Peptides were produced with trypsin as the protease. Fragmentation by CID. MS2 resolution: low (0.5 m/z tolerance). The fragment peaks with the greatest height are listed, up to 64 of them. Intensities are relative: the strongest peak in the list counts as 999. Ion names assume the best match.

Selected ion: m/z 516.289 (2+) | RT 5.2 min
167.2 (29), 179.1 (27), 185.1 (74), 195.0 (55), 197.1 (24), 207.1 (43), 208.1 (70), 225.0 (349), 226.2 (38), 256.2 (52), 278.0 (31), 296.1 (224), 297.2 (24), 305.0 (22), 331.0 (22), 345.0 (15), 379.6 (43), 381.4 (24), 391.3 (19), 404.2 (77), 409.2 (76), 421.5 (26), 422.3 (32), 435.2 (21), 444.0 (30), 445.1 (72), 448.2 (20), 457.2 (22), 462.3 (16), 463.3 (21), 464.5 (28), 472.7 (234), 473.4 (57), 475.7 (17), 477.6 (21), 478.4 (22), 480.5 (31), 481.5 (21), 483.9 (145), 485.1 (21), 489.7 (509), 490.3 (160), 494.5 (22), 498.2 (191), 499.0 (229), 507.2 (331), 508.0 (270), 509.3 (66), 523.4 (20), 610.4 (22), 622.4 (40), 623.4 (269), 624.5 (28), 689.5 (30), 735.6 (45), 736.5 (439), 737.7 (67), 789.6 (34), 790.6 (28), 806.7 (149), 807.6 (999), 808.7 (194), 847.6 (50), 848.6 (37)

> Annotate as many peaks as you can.
y1 +R[Label:13C(6)15N(4)] at 185.1 | y3 +TK[Label:13C(6)15N(2)] at 422.3 | y4 +S at 509.3 | y5 +N at 623.4 | y6 +L at 736.5 | y7 +A at 807.6 | y8^2+ +H at 472.7 | b2 +SH at 225.0 | b3 +A at 296.1 | b4 +L at 409.2 | b8 at 847.6 | y1-18 at 167.2 | b2-18 at 207.1 | a2 at 197.1 | prec-18^2+ at 507.2 | y5 isotope at 624.5 | y6 isotope at 737.7 | y7 isotope at 808.7

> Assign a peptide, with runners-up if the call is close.
- SHALNSTK[Label:13C(6)15N(2)]R[Label:13C(6)15N(4)], 0.99